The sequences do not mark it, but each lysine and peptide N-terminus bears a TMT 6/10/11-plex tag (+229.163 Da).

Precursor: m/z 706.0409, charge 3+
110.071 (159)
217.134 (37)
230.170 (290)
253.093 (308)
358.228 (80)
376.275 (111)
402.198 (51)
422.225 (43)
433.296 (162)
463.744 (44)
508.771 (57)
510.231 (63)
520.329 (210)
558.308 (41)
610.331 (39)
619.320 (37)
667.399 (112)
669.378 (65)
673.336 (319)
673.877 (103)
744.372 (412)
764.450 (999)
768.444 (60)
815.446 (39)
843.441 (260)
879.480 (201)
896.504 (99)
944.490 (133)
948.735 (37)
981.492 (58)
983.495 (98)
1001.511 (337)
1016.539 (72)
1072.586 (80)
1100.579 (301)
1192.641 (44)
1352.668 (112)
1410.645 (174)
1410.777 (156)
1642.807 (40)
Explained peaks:
376.275 → y1 +K
433.296 → y2 +G
520.329 → y3 +S
667.399 → y4 +F
764.450 → y5 +P
879.480 → y6 +D
1016.539 → y7 +H
508.771 → y7^2+
358.228 → b1 +Q
558.308 → b3 +AE
673.336 → b4 +D
744.372 → b5 +A
843.441 → b6 +V
944.490 → b7 +T
1001.511 → b8 +G
1100.579 → b9 +V
619.320 → b10^2+ +H
1352.668 → b11 +D
983.495 → b8-18
815.446 → a6
1072.586 → a9
253.093 → internal HD
110.071 → imm(H)
230.170 → whole tag
Ranked matches:
  QAEDAVTGVHDPFSGK, near certain
Modifications: only the fixed ones
Precursor mass error: +0.3 ppm
Cleavages seen: 14 of 15
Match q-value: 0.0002
Order not shown by the fragments: A2-E3

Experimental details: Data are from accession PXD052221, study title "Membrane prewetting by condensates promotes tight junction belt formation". The analysed material came from Canis lupus familiaris. The peptides result from digestion with trypsin. Source instrument: Orbitrap Fusion Lumos.